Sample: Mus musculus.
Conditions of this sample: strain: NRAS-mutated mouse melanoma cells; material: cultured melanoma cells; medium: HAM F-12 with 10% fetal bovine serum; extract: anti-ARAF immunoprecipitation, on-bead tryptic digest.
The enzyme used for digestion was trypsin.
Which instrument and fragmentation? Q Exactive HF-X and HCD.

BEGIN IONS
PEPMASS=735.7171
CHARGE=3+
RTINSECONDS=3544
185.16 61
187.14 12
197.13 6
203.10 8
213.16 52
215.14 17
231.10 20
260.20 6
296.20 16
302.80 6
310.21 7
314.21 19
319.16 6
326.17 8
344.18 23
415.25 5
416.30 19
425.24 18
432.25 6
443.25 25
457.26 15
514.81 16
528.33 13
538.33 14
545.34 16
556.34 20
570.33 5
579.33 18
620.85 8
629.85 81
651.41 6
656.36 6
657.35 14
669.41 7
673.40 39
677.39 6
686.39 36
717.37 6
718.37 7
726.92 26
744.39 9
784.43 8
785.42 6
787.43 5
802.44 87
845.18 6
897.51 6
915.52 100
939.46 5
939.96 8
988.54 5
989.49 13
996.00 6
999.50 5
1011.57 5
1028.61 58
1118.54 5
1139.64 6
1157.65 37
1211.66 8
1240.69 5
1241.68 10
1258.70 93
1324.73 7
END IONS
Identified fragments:
319.16,y3
432.25,y4
657.35,y6
744.39,y7
989.49,y10
1118.54,y11
939.46,y18²⁺
996.00,y19²⁺
215.14,b2
988.54,b9
197.13,b2-H2O
310.21,b3-H2O
656.36,b6-H2O
187.14,a2
939.96,y18²⁺ isotope
Candidates:
1. LTIAFQAKDVEGSTSPQIGDK - 0.90
PTMs: none
Precursor mass error: -1.4 ppm
Bonds covered: 9 of 20
Protein match: Cold shock domain-containing protein E1 (Csde1, Q91W50)
Residues: 468-488
Precursor neutral mass: 2204.129 Da
Probable co-eluting peptide: VLTELLEQERLK, charge 2, m/z 735.93; its peaks: b2 213.16, y2 260.20, b3 314.21, y3 416.30, b4 443.25, y4 545.34, b5 556.34, b6 669.41, y5 673.40, y6 802.44, y7 915.52, y8 1028.61, y9 1157.65, b10 1211.66, y10 1258.70